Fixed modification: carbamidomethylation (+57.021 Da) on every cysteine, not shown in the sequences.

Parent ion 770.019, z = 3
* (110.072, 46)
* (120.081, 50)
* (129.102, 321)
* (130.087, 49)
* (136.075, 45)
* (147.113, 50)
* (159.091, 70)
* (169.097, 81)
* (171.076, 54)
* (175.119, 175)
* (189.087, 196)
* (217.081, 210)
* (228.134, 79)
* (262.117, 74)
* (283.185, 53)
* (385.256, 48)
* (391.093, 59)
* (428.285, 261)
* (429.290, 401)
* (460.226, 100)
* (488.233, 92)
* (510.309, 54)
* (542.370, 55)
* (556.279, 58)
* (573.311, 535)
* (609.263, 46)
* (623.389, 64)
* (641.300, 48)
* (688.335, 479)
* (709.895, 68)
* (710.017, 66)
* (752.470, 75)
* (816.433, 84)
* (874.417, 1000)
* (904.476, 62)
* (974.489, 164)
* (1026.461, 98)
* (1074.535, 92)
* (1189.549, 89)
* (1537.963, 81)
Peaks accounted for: 874.42: y7 | 573.31: y5 | 688.34: y6 | 217.08: b2 | 189.09: a2 | 175.12: y1 | 460.23: y4 | 1074.54: y9 | 1189.55: y10 | 159.09: Imm-W | 556.28: y5-NH3
Rank 1: SESNKDESNKDTVWDLGNNR (confidence 0.90)
PTMs: none | Chemical formula: C93H146N30O39 | Calculated monoisotopic mass: 2307.0363 Da | Bond coverage: 8 of 19 | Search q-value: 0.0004 | Species: Apis mellifera | Stretches of unproven order: S1-E2, S3-K10, T12-V13, G17-N19

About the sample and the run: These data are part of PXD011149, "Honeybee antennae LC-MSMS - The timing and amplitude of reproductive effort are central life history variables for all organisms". Species sampled: Apis mellifera. Proteolysis was carried out with trypsin. The instrument used was Q Exactive.